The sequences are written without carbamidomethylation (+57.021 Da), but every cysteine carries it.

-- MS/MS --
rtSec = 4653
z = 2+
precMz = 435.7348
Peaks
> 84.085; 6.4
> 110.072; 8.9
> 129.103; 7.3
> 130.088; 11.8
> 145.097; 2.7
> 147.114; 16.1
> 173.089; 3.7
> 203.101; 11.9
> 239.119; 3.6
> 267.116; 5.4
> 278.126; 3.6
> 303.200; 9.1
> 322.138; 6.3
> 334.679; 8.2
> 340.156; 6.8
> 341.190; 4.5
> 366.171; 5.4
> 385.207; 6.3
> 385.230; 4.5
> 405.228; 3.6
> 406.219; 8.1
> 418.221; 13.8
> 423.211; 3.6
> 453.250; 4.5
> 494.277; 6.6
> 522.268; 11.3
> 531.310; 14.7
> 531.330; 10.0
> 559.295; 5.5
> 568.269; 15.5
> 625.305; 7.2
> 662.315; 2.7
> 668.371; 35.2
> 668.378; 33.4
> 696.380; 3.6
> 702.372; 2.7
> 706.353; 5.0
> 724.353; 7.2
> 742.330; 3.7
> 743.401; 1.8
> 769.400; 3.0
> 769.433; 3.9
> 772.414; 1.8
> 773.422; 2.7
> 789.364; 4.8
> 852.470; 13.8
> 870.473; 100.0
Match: TTHLDGVK, probability 0.99
Mods: none | Molecular formula: C37H63N11O13 | Bonds covered: 7 of 7
Interpreted peaks: y1 at 147.114; y3 at 303.200; y4 at 418.221; y5 at 531.310; y6 at 668.371; y7 at 769.433; y7++ at 385.207; b2 at 203.101; b3 at 340.156; b4 at 453.250; b5 at 568.269; b6 at 625.305; b7 at 724.353; y1-NH3 at 130.088; b7-H2O at 706.353; imm H at 110.072

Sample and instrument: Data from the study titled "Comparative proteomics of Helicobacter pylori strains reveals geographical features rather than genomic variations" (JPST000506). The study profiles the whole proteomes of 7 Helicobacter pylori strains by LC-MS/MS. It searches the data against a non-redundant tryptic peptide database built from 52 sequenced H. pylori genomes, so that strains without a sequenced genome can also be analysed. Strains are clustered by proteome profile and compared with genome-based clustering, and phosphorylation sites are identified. The proteins were cleaved with trypsin.